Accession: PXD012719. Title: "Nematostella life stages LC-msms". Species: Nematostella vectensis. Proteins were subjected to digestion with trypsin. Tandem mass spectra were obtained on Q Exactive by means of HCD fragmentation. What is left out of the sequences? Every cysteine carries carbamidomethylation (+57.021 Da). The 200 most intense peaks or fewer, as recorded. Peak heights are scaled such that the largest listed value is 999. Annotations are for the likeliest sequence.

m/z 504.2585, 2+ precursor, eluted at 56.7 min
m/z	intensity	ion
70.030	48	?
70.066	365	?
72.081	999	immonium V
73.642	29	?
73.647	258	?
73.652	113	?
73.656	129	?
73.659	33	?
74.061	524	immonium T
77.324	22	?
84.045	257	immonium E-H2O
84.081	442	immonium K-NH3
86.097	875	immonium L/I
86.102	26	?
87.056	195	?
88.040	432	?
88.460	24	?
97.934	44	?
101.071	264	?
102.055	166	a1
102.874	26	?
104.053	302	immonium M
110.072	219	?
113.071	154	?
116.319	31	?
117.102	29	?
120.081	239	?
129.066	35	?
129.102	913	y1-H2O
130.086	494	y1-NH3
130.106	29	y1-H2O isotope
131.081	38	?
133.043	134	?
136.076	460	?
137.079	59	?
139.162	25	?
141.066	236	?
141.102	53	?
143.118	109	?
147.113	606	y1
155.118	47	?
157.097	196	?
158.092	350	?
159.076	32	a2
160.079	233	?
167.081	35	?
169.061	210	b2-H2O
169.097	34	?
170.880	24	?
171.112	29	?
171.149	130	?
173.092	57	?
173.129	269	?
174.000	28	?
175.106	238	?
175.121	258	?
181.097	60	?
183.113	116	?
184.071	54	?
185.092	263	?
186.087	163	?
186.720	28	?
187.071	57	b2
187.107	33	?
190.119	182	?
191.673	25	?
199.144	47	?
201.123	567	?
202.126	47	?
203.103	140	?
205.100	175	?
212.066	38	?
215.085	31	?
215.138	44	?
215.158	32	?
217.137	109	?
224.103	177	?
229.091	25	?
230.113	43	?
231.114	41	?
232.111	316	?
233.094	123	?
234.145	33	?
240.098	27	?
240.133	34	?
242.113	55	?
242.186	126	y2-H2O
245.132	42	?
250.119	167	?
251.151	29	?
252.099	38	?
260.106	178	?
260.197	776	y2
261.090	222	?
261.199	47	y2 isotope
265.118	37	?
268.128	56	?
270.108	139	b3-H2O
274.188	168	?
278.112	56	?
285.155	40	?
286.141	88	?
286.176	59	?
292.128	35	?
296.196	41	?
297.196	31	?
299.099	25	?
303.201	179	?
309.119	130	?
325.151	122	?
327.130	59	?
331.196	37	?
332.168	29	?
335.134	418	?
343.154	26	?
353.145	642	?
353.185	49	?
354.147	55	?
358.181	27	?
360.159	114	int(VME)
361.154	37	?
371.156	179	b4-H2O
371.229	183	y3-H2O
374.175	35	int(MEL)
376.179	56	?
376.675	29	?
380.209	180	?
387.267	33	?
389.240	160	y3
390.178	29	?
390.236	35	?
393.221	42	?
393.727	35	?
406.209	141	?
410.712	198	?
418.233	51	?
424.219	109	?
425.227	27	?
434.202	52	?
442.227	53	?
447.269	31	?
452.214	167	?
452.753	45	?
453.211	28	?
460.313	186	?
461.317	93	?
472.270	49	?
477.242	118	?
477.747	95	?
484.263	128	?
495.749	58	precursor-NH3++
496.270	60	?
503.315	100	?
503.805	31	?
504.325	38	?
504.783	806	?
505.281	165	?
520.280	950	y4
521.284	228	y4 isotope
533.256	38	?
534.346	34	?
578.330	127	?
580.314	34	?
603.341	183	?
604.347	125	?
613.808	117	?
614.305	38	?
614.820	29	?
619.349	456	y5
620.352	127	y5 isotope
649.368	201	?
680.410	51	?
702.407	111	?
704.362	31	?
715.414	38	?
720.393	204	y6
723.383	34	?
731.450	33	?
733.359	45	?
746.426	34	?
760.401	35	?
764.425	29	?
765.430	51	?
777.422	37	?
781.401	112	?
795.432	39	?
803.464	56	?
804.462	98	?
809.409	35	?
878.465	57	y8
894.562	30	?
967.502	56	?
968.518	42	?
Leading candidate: EGTTVMELK, probability 0.99
PTMs: none | Elemental formula: C42H74N10O16S | Calculated monoisotopic mass: 1006.5005 Da | Precursor error: +1.9 ppm | Bond coverage: 8 of 8 | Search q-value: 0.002 | Source protein: Elongin-B (NEMVEDRAFT_v1g116912, A7SFY6) | Location: 20-28 | Observed mass: 1006.502 Da